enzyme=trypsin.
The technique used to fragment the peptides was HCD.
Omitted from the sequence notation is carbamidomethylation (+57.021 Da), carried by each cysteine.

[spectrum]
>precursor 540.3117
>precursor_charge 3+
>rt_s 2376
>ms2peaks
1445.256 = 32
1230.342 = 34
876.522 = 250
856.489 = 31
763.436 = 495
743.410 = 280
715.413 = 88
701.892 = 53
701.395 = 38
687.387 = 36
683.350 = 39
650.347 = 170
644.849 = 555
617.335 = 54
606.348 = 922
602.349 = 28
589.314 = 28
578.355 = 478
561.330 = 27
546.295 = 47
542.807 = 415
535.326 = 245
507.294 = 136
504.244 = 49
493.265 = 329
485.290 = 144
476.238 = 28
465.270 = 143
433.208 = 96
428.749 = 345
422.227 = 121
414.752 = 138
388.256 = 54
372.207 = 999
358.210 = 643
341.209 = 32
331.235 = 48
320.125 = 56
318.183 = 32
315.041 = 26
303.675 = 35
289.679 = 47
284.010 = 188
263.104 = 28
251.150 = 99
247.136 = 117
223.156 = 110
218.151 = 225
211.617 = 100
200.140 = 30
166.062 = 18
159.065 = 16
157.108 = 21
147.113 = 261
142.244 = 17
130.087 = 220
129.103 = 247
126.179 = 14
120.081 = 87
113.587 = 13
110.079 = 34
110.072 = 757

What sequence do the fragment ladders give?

The precursor has m/z 540.3117 and charge 3+, which gives a neutral mass of 1617.913 Da.

y series, read from the C-terminus, starting from water plus a proton (19.018):
y1 147.113: +128.095 = K
y2 218.151: +71.038 = A
y3 331.235: +113.084 = L/I
y4 388.256: +57.021 = G
y5 535.326: +147.070 = F
y6 650.347: +115.021 = D
y7 763.436: +113.089 = L/I
y8 876.522: +113.086 = L/I
Subtract the last y ion from the whole peptide (MH+): 742.40 = an open gap

Reading the b ions from the N-terminus, with a proton (1.007) as the start:
b? 422.227: +421.220 = an open gap
b? 493.265: +71.038 = A
b? 606.348: +113.083 = L/I
b? 743.410: +137.062 = H
b? 856.489: +113.079 = L/I

Partial sequence: <gap 421.220>ALHLLDFGLAK. I and L are not distinguished.

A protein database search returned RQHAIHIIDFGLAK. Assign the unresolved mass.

RQH weighs 421.219, for the gap of 421.220.
Whole peptide: calculated 1617.910 Da, measured 1617.913.

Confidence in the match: 0.99
Identified fragments:
mz,ion
110.072,imm(H)
120.081,imm(F)
129.103,y(1)-H2O
130.087,y(1)-NH3
147.113,y(1)
200.140,y(2)-H2O
211.617,b(3)++
218.151,y(2)
223.156,IH-CO internal
247.136,b(4)++
251.150,IH internal
263.104,DF internal
303.675,b(5)++
318.183,FGL internal
320.125,DFG internal
331.235,y(3)
372.207,b(6)++
388.256,y(4)
422.227,b(3)
428.749,b(7)++
433.208,IDFG internal
465.270,a(4)
476.238,b(4)-NH3
485.290,b(8)++
493.265,b(4)
507.294,y(9)++
535.326,y(5)
542.807,b(9)++
578.355,a(5)
606.348,b(5)
644.849,b(11)++
650.347,y(6)
701.395,b(12)++
701.892,b(12)++ isotope
715.413,a(6)
743.410,b(6)
763.436,y(7)
856.489,b(7)
876.522,y(8)